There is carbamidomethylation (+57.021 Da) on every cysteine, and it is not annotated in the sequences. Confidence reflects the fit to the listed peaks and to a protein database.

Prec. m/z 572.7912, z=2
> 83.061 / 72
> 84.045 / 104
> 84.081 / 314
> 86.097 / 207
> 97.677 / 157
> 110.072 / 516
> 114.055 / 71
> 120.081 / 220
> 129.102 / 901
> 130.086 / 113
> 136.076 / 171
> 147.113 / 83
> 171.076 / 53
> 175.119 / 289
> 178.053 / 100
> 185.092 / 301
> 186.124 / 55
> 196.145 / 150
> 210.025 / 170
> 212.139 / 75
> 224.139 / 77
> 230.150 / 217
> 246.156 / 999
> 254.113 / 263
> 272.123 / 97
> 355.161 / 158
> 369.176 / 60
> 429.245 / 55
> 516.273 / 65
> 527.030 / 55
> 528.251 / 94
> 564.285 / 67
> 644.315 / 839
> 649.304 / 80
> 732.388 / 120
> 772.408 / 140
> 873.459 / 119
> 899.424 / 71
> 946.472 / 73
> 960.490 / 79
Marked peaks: {"175.12": "y(1)", "246.16": "y(2)", "644.32": "y(5)", "772.41": "y(6)", "873.46": "y(7)", "960.49": "y(8)", "516.27": "y(9)++", "114.06": "b(1)", "185.09": "b(2)", "272.12": "b(3)", "899.42": "b(8)", "254.11": "b(3)-H2O", "355.16": "b(4)-H2O", "212.14": "TK-H2O internal", "230.15": "TK internal", "84.08": "imm(K-NH3)"}
Possible peptides:
- (+42.01)-AASTKPWDAR, firm
Modified residues: acetylation on the N-terminus
Elemental formula: C50H77N15O16
Backbone bonds with an ion: 7 of 9
Protein match: Mitochondrial phosphate transporter, putative (LtaPh_3544561, A0A640KVE8)
Position in protein: 2-11
Neutral mass: 1143.568 Da
Order not fixed by the main ion series: P6-D8

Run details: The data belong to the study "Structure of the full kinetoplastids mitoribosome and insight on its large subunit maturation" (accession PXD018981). The study's record names Leishmania tarentolae and Trypanosoma cruzi cruzi. The peptides come from proteins digested with trypsin. Acquired on Q Exactive with HCD.